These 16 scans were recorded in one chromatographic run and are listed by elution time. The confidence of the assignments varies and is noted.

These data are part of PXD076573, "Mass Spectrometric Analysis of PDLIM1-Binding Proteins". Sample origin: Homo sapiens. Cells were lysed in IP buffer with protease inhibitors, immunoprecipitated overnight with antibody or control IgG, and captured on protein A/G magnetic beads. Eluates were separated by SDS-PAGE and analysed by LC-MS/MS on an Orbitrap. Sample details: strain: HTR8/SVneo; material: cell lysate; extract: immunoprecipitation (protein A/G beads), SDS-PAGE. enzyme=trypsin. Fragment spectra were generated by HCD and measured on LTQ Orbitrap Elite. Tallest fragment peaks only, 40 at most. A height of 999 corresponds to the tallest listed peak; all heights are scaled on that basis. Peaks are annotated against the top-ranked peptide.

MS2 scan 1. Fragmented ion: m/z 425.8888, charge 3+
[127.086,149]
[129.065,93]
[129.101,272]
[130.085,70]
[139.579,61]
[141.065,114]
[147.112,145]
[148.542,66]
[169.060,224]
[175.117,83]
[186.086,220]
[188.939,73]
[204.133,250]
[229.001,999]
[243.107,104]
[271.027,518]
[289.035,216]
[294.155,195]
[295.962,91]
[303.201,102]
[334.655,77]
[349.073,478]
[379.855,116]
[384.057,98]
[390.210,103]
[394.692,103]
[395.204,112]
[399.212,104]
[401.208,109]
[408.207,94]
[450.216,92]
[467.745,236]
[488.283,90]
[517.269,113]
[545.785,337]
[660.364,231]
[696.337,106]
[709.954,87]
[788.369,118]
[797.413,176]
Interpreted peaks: none made
Best hit: no confident match

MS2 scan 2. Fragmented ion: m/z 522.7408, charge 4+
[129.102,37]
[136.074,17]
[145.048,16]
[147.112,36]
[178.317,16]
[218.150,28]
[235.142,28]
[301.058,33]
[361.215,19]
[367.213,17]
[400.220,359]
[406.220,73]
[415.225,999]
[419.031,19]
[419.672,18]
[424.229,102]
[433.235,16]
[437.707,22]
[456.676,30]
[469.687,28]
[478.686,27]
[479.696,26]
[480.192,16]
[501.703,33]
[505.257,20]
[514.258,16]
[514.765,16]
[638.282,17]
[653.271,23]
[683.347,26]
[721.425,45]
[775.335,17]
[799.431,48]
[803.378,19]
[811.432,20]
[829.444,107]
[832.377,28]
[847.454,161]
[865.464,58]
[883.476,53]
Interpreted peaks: none made
Best hit: no reliable match

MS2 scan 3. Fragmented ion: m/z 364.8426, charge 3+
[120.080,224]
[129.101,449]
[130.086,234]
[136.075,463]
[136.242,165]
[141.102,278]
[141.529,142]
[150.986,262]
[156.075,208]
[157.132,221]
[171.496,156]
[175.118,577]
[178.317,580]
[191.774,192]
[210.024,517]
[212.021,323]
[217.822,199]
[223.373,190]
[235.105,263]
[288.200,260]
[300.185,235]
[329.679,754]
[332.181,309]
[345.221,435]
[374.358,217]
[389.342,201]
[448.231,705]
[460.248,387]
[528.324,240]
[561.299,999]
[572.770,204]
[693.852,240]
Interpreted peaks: none made
Best hit: unidentified

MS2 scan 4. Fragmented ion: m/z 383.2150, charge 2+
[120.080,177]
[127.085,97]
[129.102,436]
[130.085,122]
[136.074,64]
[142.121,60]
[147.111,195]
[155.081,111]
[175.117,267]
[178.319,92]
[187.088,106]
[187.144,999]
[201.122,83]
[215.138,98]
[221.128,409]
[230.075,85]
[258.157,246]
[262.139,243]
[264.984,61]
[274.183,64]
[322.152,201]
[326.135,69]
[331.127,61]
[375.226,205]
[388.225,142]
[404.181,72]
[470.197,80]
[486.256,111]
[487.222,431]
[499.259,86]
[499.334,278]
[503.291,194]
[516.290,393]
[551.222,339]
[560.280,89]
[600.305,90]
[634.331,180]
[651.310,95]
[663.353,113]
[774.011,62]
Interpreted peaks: none made
Best hit: not identified

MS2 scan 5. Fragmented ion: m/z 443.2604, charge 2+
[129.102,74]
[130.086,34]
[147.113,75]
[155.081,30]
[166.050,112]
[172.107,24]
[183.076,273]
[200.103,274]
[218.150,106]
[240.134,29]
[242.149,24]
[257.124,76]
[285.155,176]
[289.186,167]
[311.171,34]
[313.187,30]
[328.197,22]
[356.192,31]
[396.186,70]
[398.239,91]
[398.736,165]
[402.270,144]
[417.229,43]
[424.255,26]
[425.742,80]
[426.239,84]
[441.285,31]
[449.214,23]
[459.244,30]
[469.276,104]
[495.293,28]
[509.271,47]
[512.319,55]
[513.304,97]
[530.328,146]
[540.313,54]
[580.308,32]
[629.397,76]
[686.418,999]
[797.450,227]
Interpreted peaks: none made
Best hit: no confident match

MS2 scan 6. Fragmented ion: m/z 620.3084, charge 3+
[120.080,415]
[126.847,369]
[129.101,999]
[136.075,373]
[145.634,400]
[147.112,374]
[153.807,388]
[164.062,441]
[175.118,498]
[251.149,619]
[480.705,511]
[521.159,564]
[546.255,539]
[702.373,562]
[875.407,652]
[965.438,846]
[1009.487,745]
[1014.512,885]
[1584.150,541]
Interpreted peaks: none made
Best hit: none found

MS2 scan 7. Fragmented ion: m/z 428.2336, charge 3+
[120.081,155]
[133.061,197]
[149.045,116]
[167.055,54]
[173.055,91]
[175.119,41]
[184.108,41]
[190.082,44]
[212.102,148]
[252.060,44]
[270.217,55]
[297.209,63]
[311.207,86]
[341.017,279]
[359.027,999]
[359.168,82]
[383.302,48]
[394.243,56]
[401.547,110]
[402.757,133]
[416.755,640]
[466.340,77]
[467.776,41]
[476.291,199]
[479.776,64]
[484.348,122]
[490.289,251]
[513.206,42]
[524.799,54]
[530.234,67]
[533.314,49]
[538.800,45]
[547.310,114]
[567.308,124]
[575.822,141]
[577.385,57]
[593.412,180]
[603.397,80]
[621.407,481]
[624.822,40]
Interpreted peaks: none made
Best hit: unknown

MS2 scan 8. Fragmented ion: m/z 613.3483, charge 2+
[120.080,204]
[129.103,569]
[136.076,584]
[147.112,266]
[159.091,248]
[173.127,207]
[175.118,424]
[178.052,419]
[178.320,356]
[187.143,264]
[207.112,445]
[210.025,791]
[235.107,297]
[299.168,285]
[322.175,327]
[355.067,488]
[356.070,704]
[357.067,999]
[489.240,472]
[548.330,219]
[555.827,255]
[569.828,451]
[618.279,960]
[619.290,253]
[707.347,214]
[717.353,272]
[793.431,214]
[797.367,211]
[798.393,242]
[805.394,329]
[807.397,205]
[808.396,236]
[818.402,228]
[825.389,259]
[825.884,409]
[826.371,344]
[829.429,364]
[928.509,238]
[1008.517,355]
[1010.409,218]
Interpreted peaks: none made
Best hit: unassigned

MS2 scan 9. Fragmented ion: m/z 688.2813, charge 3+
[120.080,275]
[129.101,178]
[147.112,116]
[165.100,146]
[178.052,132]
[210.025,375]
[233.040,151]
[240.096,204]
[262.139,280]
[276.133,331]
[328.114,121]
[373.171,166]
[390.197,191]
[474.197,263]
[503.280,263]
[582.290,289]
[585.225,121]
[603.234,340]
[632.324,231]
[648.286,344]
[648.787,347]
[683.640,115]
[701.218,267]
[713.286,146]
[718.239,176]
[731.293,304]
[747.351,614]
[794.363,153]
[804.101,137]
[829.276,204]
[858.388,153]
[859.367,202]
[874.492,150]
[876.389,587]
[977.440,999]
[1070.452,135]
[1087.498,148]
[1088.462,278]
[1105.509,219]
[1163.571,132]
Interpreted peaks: none made
Best hit: unassigned

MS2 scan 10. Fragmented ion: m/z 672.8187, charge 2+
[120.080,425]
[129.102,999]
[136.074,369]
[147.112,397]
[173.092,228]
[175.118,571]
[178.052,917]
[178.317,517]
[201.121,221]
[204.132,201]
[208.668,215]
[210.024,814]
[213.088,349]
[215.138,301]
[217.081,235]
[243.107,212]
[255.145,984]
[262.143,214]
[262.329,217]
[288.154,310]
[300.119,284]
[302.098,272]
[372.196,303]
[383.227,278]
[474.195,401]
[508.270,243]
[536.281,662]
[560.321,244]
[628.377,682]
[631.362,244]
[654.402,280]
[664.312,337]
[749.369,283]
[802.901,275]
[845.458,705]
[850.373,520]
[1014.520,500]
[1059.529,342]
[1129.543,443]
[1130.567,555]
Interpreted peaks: none made
Best hit: not identified

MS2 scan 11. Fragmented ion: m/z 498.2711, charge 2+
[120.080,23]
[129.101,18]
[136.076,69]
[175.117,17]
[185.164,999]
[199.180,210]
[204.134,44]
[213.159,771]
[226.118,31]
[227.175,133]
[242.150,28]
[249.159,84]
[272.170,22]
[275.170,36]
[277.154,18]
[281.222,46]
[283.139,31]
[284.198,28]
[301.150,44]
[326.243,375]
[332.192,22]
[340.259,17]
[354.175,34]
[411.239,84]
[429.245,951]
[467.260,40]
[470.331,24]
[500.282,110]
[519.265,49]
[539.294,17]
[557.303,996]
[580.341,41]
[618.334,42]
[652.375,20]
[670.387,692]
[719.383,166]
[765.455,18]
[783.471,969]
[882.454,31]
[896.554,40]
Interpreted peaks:
411.239 b5
618.334 b8-H2O
226.118 b3
283.139 b4
175.117 y1
539.294 b7
Best hit: GAPGKAGPQGR, probability 50%

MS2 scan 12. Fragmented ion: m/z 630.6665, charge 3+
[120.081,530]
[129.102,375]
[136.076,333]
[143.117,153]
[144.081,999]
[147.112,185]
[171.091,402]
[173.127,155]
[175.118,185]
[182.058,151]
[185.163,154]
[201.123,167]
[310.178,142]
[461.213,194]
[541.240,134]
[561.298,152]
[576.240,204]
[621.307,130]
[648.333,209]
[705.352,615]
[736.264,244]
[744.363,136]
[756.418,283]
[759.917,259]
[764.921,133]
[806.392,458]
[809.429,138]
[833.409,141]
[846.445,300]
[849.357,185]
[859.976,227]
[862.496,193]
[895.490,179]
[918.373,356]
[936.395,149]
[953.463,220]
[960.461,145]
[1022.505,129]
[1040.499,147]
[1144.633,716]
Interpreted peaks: none made
Best hit: not identified

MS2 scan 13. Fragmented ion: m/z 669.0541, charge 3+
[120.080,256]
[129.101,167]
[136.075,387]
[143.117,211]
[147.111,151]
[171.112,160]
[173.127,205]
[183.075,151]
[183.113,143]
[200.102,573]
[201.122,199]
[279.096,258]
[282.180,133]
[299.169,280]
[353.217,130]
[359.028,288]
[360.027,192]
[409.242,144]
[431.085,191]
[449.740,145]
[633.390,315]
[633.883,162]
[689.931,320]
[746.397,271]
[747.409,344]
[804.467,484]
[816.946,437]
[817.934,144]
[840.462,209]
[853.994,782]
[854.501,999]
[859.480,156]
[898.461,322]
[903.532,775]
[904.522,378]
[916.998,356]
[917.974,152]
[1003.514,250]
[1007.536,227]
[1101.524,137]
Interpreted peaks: none made
Best hit: not identified

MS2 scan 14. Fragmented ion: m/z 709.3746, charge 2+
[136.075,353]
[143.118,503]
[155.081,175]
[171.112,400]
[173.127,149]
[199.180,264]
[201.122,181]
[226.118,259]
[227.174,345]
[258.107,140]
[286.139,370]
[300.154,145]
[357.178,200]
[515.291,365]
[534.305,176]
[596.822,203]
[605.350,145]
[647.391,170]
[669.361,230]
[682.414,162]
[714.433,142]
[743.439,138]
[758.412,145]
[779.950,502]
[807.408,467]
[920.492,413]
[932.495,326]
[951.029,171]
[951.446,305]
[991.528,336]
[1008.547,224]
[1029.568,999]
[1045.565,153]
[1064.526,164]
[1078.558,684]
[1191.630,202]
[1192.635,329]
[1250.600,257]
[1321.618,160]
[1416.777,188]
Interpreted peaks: none made
Best hit: none found

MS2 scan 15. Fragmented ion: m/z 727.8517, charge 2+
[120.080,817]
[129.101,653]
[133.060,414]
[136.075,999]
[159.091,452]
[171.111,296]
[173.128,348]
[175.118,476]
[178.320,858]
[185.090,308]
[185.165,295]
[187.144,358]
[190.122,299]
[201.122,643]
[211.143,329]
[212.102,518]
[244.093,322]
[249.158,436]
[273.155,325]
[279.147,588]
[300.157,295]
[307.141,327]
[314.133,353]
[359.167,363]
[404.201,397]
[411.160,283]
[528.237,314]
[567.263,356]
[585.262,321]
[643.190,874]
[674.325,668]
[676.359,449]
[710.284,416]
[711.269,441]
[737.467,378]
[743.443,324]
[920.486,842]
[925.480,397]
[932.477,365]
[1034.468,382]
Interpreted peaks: none made
Best hit: no peptide assigned

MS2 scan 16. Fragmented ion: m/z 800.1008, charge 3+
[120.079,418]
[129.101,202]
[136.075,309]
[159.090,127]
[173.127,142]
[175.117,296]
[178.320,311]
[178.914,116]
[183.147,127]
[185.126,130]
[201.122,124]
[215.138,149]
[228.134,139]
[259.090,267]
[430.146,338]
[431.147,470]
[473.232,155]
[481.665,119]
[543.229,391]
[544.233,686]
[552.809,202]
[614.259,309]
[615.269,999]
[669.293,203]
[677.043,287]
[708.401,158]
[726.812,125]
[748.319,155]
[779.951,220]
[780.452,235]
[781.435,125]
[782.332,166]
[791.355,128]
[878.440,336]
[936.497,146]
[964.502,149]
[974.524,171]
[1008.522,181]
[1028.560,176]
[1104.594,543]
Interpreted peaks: none made
Best hit: no confident match